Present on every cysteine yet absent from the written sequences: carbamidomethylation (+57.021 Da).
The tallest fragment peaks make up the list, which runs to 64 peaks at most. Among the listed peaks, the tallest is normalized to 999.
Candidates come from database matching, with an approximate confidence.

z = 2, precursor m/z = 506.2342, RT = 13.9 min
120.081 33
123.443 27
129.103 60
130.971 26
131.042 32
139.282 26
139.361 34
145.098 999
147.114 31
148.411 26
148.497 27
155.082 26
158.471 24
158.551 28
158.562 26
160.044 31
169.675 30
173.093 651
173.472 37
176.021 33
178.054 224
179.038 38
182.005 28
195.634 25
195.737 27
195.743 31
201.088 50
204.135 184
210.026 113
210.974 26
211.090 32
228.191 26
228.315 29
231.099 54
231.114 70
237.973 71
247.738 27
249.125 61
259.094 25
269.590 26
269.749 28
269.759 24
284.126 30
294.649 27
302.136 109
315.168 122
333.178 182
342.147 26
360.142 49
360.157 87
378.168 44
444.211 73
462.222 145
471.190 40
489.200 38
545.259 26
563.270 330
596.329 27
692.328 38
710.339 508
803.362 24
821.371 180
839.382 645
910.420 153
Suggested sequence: TAEFTEEGK (99%)
Formula: C43H66N10O18
Error: -1.8 ppm
Intensity explained: 78%
Cleavages seen: 8 of 8
From protein: Putative beta-lactamase-inhibitor-like PepSY-like domain-containing protein (KsCSTR_11970, Q1PYA3)
Protein positions: 290-298
Order not fixed by the main ion series: none
Peak labels: 147.11 -> y(1) | 204.14 -> y(2) | 333.18 -> y(3) | 462.22 -> y(4) | 563.27 -> y(5) | 710.34 -> y(6) | 839.38 -> y(7) | 910.42 -> y(8) | 173.09 -> b(2) | 302.14 -> b(3) | 129.10 -> y(1)-H2O | 315.17 -> y(3)-H2O | 444.21 -> y(4)-H2O | 545.26 -> y(5)-H2O | 692.33 -> y(6)-H2O | 821.37 -> y(7)-H2O | 155.08 -> b(2)-H2O | 284.13 -> b(3)-H2O | 145.10 -> a(2) | 201.09 -> internal-AE | 231.10 -> internal-TE | 231.11 -> internal-FT-H2O | 249.13 -> internal-FT | 259.09 -> internal-EE | 360.14 -> internal-TEE | 360.16 -> internal-EFT-H2O | 378.17 -> internal-EFT | 120.08 -> imm. F

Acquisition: The origin of the sample is Candidatus Kuenenia stuttgartensis. Sample conditions: run type: fraction series; strain: CSTR1; material: cell extract; extract: size exclusion fraction F18 (0.5 mL); fraction: F18. The proteins were cleaved with trypsin. Instrument and fragmentation method: Orbitrap Fusion, HCD.